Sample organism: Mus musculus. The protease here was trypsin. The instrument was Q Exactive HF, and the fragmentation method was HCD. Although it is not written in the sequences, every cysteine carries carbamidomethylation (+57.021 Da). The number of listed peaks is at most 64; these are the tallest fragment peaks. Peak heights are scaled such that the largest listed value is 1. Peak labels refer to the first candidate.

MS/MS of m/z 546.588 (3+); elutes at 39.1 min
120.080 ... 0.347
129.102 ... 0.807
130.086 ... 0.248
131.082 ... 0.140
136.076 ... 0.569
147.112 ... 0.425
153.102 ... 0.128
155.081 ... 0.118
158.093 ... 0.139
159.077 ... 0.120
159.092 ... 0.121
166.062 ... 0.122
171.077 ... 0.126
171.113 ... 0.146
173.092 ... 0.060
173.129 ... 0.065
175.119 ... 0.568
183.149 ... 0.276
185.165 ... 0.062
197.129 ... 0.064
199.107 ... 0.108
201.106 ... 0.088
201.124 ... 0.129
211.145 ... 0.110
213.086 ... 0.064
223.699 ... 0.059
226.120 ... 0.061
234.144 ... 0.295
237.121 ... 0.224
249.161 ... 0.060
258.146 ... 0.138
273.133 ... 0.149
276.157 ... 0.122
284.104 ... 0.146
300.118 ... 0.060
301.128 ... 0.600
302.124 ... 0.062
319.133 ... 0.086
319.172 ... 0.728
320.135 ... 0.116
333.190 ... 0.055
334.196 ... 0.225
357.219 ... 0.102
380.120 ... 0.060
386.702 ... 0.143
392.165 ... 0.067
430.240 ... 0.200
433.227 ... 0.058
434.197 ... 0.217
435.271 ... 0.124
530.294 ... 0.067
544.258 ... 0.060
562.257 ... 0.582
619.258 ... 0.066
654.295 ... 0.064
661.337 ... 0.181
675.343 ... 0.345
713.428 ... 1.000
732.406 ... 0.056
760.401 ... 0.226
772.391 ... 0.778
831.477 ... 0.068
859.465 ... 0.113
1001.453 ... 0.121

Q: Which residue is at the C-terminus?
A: The residue is arginine (R).

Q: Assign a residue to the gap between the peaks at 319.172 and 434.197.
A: The match is aspartate (D): gap 115.025, residue mass 115.027.

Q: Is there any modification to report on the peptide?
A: No reportable modification.

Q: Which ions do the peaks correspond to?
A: [(136.08, "imm. Y"), (158.09, "y1-NH3"), (171.11, "a2"), (175.12, "y1"), (199.11, "b2"), (319.17, "y3"), (386.70, "y7^2"), (392.17, "internal PMY"), (434.20, "y4"), (562.26, "y5"), (619.26, "b6-H2O"), (675.34, "y6"), (772.39, "y7")]

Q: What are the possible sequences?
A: TPMYGSQTPLQDGSR (0.99)

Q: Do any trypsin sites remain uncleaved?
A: None present.

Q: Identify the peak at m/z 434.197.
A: m/z: 434.197 | Ion: y4 | Description: the last 4 residues (DGSR), charge 1+

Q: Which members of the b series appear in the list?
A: b2.

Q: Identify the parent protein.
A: Transcription elongation factor SPT5 (Supt5h, O55201), residues 778 to 792.